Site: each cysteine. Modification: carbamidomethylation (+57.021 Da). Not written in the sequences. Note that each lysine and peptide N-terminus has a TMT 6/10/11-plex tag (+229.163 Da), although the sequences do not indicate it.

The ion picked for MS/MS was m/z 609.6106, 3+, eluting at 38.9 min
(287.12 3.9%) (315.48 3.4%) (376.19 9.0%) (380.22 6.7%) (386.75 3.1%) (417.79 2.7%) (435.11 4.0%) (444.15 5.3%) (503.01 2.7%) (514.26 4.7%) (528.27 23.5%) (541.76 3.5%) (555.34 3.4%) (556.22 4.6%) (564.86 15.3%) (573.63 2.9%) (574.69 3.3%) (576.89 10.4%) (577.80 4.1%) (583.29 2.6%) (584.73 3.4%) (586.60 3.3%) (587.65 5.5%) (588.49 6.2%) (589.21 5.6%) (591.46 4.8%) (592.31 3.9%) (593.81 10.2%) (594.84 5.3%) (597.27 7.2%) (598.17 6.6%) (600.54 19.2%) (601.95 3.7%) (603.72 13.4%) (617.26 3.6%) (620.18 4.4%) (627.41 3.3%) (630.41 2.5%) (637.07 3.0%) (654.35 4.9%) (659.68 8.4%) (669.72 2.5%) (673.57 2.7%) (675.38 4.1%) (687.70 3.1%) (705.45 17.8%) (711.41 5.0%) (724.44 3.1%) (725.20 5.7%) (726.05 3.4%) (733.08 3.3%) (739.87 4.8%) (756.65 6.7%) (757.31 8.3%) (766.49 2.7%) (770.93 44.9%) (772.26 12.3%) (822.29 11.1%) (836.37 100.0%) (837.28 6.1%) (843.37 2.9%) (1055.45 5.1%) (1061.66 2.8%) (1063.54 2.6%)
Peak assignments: 287.12 [y2 +MH], 675.38 [y5 +PCM], 772.26 [y6 +P], 843.37 [y7 +A], 630.41 [b3 +ERD], 1055.45 [b8], 528.27 [b8^2], 576.89 [b9^2 +P], 705.45 [b11^2 +PC], 770.93 [b12^2 +M], 836.37 [b13^2 +M], 603.72 [precursor-H2O^3]
Peptide matches:
  ERDEAGPAPPCMMH (0.99)
Modifications: only the fixed ones
Matched intensity: 47%
Bond coverage: 7 of 13
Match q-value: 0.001
Source protein: Tubulointerstitial nephritis antigen-like (TINAGL1, Q9GZM7)
Protein positions: 299-312
Measured neutral mass: 1825.810 Da
Specificity: one end was not made by the enzyme
Stretches of unproven order: E1-D3, E4-P7, P10-C11

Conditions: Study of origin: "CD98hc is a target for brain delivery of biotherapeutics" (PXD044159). Origin (species): Homo sapiens. The digesting enzyme was trypsin. Spectra from Orbitrap Fusion, fragmentation method CID. Fragment m/z values are accurate only to about 0.5.